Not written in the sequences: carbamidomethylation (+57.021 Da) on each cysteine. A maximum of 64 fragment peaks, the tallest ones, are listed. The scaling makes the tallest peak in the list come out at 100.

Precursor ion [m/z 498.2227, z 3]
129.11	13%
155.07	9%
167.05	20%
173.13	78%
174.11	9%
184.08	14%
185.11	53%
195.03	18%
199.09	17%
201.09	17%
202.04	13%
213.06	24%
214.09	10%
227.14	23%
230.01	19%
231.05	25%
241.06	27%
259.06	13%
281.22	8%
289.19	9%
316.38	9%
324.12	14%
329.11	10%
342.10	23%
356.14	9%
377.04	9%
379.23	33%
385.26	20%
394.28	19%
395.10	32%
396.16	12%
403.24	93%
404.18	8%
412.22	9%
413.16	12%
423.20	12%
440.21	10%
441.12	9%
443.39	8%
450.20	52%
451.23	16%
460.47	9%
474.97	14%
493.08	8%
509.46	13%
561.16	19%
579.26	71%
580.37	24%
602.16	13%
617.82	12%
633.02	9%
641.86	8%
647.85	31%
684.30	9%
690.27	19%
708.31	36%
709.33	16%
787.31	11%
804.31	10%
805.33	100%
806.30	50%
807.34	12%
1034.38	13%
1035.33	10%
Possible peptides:
* EETVNDPEEAGHR(+10) - almost certain
PTMs: a heavy SILAC label on R13
Formula: C53[13C]6H91N15[15N]4O26
Error: -0.2 ppm
Matched intensity: 51%
Backbone bonds with an ion: 8 of 12
Source protein: Nucleolar protein 56 (NOP56, O00567)
Position in protein: 541-553
Measured neutral mass: 1491.646 Da
Residues whose order the peaks leave open: T3-V4, N5-D6, G11-H12
Annotated peaks:
167.05: y1-H2O
185.11: y1
231.05: a2
241.06: b2-H2O
259.06: b2
342.10: b3-H2O
379.23: y3
403.24: y7(2+)
450.20: y4
451.23: y4 13C
579.26: y5
580.37: y5 13C
617.82: y11(2+)
708.31: y6
709.33: y6 13C
805.33: y7
806.30: y7 13C
1034.38: y9
1035.33: y9 13C

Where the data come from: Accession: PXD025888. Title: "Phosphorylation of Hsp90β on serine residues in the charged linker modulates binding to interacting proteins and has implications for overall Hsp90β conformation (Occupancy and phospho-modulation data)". Sample: Homo sapiens. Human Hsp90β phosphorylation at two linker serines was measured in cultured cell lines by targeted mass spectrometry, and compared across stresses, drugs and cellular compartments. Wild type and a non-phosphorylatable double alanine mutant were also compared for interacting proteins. MS used: Orbitrap Fusion. The fragment scans are low resolution (about ±0.5 m/z).